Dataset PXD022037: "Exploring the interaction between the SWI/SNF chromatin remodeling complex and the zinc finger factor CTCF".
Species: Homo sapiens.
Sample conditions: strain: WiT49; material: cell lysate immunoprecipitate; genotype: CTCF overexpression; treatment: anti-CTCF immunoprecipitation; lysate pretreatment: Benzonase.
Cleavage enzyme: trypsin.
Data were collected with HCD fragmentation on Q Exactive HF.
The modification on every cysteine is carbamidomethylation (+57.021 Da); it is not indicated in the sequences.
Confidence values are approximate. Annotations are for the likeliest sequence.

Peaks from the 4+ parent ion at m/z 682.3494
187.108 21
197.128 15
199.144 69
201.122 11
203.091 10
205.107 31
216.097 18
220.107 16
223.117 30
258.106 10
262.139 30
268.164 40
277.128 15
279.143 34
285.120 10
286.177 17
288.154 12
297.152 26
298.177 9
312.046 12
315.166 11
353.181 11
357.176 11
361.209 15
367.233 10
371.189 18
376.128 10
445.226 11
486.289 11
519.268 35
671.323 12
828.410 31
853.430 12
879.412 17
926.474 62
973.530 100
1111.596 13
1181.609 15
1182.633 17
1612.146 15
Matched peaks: 262.139 (y2 +DK), 361.209 (y3 +V), 973.530 (y9), 1181.609 (y11 +AH), 828.410 (y15²⁺), 926.474 (y17²⁺ +PV), 199.144 (b2 +VV), 286.177 (b3 +S), 486.289 (b5 +VT), 268.164 (b3-H2O), 367.233 (b4-H2O), 187.108 (int VS), 197.128 (int PV), 201.122 (int VT), 216.097 (int SQ), 288.154 (int SVT), 298.177 (int PVT), 376.128 (int TCN)
Possible sequences:
#1 VVSVTSSSQPVTCNVAHPATNTKVDK (fairly confident, 90%)
Chemical formula: C114H192N34O41S | Calculated monoisotopic mass: 2725.3705 Da | Matched intensity: 57% | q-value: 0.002 | Precursor neutral mass: 2725.368 Da | Termini: one end was not made by the enzyme